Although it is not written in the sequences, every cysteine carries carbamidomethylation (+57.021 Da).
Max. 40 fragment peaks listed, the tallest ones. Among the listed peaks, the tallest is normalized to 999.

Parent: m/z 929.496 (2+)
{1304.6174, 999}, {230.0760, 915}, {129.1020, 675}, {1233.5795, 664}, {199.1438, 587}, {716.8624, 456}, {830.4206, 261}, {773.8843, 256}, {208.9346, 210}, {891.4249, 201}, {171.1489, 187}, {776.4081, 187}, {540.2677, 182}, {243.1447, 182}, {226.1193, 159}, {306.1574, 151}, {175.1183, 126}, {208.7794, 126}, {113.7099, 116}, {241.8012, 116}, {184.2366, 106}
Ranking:
- VVLNKADQVDTQQLMR 99%
Chemical formula: C78H136N24O26S | Calculated monoisotopic mass: 1856.9778 Da | Matched intensity: 62% | Cleavages seen: 9 of 15 | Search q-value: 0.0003 | Protein's organism: Homo sapiens
Peaks accounted for:
  1304.6174 y(11)
  1233.5795 y(10)
  199.1438 b(2)
  716.8624 y(12)++
  830.4206 y(14)++
  773.8843 y(13)++
  891.4249 y(7)
  171.1489 a(2)
  776.4081 y(6)
  243.1447 NK internal
  306.1574 y(2)
  175.1183 y(1)

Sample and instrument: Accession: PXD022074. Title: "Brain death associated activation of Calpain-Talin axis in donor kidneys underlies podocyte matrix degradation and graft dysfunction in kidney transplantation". The sample was sourced from Homo sapiens. Experimental condition: run type: fraction series; material: kidney cortex biopsy, pooled; fraction: gel slice 11. Protein digestion was performed with trypsin. Instrument: Q Exactive HF.